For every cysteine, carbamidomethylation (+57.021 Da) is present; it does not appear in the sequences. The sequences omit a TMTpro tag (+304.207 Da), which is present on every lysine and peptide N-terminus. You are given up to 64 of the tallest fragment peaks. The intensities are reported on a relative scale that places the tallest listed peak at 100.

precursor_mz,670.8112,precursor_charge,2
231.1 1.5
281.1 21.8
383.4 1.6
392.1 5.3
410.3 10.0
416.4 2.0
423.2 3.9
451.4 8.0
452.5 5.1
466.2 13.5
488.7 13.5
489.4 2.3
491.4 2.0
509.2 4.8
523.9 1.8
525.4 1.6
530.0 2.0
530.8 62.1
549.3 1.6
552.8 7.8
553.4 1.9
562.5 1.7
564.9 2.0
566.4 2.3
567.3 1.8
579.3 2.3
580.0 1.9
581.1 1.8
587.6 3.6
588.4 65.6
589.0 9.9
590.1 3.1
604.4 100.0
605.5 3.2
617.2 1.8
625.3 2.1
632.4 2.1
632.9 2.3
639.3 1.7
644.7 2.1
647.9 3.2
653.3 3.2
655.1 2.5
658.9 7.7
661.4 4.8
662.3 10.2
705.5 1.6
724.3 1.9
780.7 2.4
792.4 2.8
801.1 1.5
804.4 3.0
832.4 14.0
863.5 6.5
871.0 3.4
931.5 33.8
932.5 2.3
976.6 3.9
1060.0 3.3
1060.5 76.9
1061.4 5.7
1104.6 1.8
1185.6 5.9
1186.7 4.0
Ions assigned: [(281.1, "y2"), (392.1, "y3-18"), (410.3, "y3"), (804.4, "a4"), (832.4, "b4 or y6"), (931.5, "b5"), (932.5, "b5+i"), (1060.5, "b6"), (1061.4, "b6+i")]
Ranked matches: {"GFCYVEFD": "95%"}
Modifications: only the fixed ones
Calculated mass: 1339.6079 Da
Backbone bonds with an ion: 2 of 7
Precursor neutral mass: 1339.608 Da
Specificity: one end was not made by the enzyme

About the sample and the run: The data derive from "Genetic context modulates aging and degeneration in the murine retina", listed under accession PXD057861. Species of origin: Mus musculus. Conditions of this sample: material: retina; mixed conditions: nine mouse strains at 4, 12 and 18 months, both sexes, plus pooled carrier channel. The digestion used trypsin. Acquisition details: instrument Orbitrap Eclipse, fragmentation CID. Fragment m/z values are accurate only to about 0.5.